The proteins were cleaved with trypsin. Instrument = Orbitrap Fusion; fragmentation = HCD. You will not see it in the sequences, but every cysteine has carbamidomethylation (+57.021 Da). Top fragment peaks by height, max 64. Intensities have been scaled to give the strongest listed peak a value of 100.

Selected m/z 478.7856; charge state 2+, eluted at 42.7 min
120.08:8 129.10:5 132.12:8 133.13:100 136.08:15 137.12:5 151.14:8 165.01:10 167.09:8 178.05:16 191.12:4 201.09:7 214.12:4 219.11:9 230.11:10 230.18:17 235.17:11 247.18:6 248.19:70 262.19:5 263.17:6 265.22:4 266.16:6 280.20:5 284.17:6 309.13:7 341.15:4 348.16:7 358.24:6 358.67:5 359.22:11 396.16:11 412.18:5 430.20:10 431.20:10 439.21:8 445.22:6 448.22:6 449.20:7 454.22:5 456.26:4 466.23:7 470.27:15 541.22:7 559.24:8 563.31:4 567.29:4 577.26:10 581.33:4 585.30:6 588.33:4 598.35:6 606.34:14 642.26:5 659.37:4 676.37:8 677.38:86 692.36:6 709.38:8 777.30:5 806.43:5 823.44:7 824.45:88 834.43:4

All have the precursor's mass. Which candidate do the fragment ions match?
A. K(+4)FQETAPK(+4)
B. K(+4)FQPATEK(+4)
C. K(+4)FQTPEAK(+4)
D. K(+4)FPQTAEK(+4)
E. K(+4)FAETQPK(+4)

K(+4)FAETQPK(+4), choice E. Matches (b and y ions) = 7 for A, 5 for B, 5 for C, 5 for D and 9 for E.

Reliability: almost certain
Fragment matches: 120.08: imm F | 133.13: y1-H2O | 151.14: y1 | 191.12: FA-CO internal | 201.09: AE internal | 219.11: FA internal | 230.11: TQ internal | 230.18: y2-H2O | 248.19: y2 | 262.19: b2-H2O | 263.17: b2-NH3 | 280.20: b2 | 348.16: FAE internal | 358.24: y3-H2O | 359.22: y3-NH3 | 449.20: FAET internal | 470.27: precursor-NH3++ | 563.31: b5-H2O | 581.33: b5 | 588.33: y5-H2O | 606.34: y5 | 659.37: y6-H2O | 677.38: y6 | 692.36: b6-NH3 | 709.38: b6 | 806.43: b7 | 824.45: y7